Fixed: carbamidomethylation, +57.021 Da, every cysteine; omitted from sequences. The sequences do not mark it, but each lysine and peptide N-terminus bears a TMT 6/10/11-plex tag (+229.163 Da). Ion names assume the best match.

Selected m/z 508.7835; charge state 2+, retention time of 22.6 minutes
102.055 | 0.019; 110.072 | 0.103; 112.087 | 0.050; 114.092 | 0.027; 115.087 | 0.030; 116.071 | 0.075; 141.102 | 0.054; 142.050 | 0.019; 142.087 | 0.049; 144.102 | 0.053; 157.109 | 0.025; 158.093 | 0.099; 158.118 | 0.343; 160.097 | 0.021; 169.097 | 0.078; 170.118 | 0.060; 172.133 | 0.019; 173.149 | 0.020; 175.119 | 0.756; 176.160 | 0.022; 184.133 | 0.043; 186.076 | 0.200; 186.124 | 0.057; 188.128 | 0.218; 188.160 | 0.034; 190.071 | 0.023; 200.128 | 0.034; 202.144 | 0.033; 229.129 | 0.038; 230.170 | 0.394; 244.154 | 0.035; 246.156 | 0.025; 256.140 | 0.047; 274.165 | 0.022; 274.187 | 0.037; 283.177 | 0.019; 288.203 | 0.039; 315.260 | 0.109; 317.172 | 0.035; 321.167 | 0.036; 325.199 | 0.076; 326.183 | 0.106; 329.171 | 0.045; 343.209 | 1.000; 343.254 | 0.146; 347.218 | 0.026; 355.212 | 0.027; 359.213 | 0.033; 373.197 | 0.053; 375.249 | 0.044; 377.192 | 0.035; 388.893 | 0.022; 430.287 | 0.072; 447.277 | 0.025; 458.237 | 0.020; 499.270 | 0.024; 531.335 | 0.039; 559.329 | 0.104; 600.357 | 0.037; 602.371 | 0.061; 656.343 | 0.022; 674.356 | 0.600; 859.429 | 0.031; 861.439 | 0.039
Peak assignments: {"y3": 343.21, "y1": 175.12, "b4": 674.36, "whole tag": 230.17, "b1": 343.25, "a1": 315.26, "y3-NH3": 326.18, "b3": 559.33, "y1-NH3": 158.09, "int PA": 169.10, "y3-H2O": 325.20, "b2": 430.29, "int PA-CO": 141.10, "immonium R-NH3": 112.09, "a3": 531.34, "y2-NH3": 229.13, "y1-H2O": 157.11, "y2": 246.16, "b4-H2O": 656.34, "y4": 458.24, "immonium E": 102.06}
Candidate peptides: {"ISEDPAR": "fairly high, 95%"}
Modifications: only the fixed ones | Explained intensity: 63% | Bond coverage: 6 of 6 | Taxon: Mus musculus | Neutral mass: 1015.552 Da

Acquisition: The sample is from Mus musculus. Experimental condition: strain: C57BL/6 background; material: tibialis anterior muscle; health: mixed: healthy and Duchenne muscular dystrophy models; time: 16 weeks of age; multiplexed genotypes: wild type, mdx, mdx52 (3 mice each); fraction: IEF fraction 32. The peptides result from digestion with trypsin. These are HCD spectra acquired on Q Exactive.